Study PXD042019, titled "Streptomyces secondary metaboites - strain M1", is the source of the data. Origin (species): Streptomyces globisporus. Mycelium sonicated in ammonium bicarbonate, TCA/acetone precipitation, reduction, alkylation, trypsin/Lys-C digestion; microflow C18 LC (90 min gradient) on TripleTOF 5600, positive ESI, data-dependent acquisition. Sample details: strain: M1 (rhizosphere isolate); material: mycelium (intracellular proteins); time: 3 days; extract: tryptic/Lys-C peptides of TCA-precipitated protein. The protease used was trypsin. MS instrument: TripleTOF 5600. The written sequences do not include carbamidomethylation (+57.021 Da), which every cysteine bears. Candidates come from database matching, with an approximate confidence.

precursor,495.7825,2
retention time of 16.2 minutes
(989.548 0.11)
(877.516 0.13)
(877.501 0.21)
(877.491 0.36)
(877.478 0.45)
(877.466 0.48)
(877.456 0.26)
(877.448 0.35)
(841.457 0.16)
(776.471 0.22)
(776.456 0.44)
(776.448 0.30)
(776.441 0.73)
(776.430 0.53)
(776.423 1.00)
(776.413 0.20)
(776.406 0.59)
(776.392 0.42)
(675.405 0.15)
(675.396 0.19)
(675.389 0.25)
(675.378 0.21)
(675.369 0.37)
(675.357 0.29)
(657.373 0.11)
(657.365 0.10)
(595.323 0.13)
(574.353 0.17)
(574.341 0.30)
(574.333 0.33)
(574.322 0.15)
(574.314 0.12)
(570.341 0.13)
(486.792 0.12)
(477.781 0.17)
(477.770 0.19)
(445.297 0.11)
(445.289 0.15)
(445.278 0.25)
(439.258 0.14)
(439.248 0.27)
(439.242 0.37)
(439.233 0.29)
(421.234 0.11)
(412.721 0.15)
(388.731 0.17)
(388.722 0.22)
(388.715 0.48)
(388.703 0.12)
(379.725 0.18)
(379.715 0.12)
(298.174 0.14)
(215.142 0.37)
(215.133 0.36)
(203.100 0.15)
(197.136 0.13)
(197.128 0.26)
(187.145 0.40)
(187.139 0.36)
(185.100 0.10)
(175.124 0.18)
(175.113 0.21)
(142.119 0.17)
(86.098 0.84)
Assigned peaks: [(776.42, "y7"), (86.10, "immonium L/I"), (388.72, "y7²⁺"), (877.48, "y8"), (187.15, "a2"), (215.14, "b2"), (439.24, "y8²⁺"), (574.33, "y5"), (197.13, "b2-H2O"), (675.38, "y6"), (445.29, "y4"), (298.17, "b3-H2O"), (379.72, "y7-H2O²⁺"), (657.37, "y6-H2O")]
Candidate: ITTTEAKAR (0.99)
Modified residues: none
Monoisotopic mass: 989.5506 Da
Intensity explained: 30%
Protein match: Large ribosomal subunit protein bL17 (rplQ, A0A2U8NMD8)
Residues: 34-42
Measured neutral mass: 989.550 Da